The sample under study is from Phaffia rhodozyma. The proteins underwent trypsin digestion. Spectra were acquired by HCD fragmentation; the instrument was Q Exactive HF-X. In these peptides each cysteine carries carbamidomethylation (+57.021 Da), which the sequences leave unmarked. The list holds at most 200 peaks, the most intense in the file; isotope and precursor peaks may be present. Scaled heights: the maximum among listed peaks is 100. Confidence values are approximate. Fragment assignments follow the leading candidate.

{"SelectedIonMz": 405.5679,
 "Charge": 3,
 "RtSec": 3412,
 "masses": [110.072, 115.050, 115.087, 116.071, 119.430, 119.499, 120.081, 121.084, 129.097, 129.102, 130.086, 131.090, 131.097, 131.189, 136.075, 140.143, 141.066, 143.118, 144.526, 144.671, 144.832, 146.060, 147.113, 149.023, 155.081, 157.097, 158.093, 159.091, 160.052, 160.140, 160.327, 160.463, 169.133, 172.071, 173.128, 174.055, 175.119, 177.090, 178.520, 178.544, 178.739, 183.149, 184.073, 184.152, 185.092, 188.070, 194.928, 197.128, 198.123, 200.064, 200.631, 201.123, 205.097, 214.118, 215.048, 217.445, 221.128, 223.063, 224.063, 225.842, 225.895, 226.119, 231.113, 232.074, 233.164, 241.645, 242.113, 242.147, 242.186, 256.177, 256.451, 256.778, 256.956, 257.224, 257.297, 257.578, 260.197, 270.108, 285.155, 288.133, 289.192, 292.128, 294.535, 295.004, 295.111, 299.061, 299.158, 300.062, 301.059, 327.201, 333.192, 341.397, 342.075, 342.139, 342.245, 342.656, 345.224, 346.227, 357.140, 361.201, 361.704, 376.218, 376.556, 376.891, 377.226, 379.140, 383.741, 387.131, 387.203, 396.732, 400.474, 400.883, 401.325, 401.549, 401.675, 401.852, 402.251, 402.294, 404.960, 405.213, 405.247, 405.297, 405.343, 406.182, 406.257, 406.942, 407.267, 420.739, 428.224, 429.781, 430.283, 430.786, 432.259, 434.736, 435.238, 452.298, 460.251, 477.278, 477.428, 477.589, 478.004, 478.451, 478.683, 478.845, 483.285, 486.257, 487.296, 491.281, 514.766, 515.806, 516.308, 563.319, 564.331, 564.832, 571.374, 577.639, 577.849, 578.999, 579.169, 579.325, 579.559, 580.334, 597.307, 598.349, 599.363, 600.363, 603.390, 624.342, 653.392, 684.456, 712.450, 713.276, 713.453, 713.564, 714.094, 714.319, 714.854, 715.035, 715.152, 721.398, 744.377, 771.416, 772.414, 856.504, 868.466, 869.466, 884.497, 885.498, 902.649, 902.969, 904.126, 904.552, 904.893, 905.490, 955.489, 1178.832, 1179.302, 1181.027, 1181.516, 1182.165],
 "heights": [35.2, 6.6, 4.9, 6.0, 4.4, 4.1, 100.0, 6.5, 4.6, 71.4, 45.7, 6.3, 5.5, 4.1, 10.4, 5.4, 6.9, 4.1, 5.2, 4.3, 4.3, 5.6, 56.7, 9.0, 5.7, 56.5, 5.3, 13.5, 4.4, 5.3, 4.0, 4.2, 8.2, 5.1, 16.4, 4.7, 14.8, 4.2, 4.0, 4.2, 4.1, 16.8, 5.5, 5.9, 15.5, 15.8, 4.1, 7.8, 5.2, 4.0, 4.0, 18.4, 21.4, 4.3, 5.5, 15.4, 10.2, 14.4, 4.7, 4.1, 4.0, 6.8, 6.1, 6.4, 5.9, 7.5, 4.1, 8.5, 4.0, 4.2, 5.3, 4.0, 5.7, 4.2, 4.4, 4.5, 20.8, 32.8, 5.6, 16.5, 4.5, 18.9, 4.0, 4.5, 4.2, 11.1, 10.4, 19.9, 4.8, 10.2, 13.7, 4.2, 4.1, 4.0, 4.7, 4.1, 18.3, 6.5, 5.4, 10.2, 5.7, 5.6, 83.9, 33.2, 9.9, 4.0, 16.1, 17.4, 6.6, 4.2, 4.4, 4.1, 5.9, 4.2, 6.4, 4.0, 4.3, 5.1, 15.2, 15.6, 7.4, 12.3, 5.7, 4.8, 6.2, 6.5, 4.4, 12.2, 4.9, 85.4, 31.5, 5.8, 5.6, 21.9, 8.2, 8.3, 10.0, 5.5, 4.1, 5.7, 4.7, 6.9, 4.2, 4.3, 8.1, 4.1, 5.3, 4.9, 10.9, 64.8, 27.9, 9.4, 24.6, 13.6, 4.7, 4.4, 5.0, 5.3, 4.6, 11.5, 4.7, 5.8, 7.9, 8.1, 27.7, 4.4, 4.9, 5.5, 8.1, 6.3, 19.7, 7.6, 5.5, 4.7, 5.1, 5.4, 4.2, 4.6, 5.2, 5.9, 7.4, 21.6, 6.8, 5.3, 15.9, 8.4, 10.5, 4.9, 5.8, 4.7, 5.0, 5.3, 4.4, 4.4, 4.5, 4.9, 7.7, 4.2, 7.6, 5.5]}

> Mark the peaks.
| m/z | ion |
|---|---|
| 147.113 | y1 +K |
| 260.197 | y2 +L |
| 407.267 | y3 +F |
| 603.390 | y5 +PV |
| 429.781 | y7++ +VR |
| 487.296 | y8++ +D |
| 515.806 | y9++ +G |
| 564.331 | y10++ +P |
| 376.556 | y10+++ |
| 185.092 | b2 +SP |
| 242.113 | b3 +G |
| 357.140 | b4 +D |
| 129.102 | y1-H2O |
| 130.086 | y1-NH3 |
| 242.186 | y2-H2O |
| 157.097 | a2 |
| 214.118 | a3 |
| 270.108 | internal PGD |
| 428.224 | internal GDVR |
| 452.298 | internal VRPV |
| 120.081 | Imm-F |
| 121.084 | Imm-F isotope |
| 131.090 | y1-NH3 isotope |
| 376.891 | y10+++ isotope |
| 377.226 | y10+++ 2nd isotope |
| 430.283 | y7++ isotope |
| 430.786 | y7++ 2nd isotope |
| 516.308 | y9++ isotope |
| 564.832 | y10++ isotope |

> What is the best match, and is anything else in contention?
SPGDVRPVFLK [near certain]